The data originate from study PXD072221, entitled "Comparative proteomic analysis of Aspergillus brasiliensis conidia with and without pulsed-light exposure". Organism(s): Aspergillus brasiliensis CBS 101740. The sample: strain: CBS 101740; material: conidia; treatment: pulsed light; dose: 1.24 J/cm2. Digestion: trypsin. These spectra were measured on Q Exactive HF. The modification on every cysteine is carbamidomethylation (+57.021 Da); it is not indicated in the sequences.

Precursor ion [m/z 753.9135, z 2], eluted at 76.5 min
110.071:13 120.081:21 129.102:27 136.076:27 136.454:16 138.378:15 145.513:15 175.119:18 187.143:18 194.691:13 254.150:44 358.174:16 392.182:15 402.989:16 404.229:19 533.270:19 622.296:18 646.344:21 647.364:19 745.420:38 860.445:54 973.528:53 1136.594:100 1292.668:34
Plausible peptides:
* LTGVYLDVLESAAR [99%]
Modified residues: none
Chemical formula: C67H111N17O22
Monoisotopic mass: 1505.8090 Da
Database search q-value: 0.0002
Measured neutral mass: 1505.812 Da
Stretches of unproven order: L1-T2, G3-V4, S11-A13
What each peak is: 1136.594 -> y10+, 860.445 -> y8+, 973.528 -> y9+, 254.150 -> b3-H2O+, 745.420 -> y7+, 1292.668 -> y12+, 136.076 -> immonium Y, 646.344 -> y6+, 647.364 -> b6+, 533.270 -> y5+, 404.229 -> y4+, 175.119 -> y1+, 187.143 -> a2+, 392.182 -> int. YLD